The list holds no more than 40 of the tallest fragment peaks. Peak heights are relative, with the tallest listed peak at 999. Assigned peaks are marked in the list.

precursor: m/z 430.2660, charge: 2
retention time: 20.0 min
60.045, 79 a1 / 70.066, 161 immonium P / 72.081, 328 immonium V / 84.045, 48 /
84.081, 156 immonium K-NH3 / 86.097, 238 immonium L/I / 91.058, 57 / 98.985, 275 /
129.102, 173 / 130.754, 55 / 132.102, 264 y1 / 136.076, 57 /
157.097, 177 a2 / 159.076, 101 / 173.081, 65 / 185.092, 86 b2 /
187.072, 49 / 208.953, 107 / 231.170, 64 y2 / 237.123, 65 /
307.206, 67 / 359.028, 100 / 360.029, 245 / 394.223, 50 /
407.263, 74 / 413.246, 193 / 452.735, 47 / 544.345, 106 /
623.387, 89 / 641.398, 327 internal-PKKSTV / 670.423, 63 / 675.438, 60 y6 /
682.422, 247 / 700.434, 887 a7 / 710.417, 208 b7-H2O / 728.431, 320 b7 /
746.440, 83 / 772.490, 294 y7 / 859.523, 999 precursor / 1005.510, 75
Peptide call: SPKKSTVL [65%] / SPKTKVSL [25%]

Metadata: The sample material stems from Homo sapiens. Conditions of this sample: material: leukemic blasts; clinical group: acute myeloid leukemia; extract: MHC class I peptides. Enzyme: none (no digestion step). Acquisition instrument: Q Exactive HF.